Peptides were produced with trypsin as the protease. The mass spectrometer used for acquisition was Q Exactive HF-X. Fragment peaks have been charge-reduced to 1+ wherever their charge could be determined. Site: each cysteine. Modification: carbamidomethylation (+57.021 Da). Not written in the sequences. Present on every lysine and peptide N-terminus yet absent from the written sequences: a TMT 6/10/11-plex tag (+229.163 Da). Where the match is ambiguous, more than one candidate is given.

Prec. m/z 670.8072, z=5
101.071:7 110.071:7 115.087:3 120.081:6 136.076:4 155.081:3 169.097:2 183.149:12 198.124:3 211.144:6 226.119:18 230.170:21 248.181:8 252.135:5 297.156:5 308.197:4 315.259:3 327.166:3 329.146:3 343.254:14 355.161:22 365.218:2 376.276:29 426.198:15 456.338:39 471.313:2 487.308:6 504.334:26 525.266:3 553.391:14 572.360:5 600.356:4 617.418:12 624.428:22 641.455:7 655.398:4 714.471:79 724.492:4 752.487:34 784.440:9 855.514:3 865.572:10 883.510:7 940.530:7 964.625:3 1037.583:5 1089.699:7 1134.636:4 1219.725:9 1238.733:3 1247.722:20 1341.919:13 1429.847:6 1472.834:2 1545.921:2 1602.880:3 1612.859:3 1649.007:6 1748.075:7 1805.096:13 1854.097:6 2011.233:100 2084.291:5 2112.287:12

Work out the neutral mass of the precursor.
(m/z − 1.00728) × 5 = 3349.000 Da.

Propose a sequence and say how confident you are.
1. LLPAQLPAEKEVGPPLPQEAVPLQK, probability 0.99

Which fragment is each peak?
y1 +K = 376.276; y2 +Q = 504.334; y3 +L = 617.418; y4 +P = 714.471; y9 = 1238.733; y12 +PPL = 1545.921; b1 +L = 343.254; b2 +L = 456.338; b3 +P = 553.391; b4 +A = 624.428; b5 +Q = 752.487; b6 +L = 865.572; b11 = 1649.007; b12 +V = 1748.075; b13 +G = 1805.096; b16 +PPL = 2112.287; y2-NH3 = 487.308; a1 = 315.259; a5 = 724.492; a16 = 2084.291; int GP = 155.081; int PA = 169.097; int LP-CO = 183.149; int PQ-CO = 198.124; int LP = 211.144; int PQ = 226.119; int GPP = 252.135; int PAQ = 297.156; int PPL = 308.197; int QEA = 329.146; int PQE = 355.161; int GPPL = 365.218; int PQEA = 426.198; int PQEAV = 525.266; int PAEK = 655.398; int PAEKE = 784.440; int PAEKEV = 883.510; imm(Q) = 101.071; tag ion = 230.170

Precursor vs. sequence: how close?
The mass error is +0.1 ppm, as the calculated m/z is 670.8071.

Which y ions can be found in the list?
y1, y2, y3, y4, y9 and y12.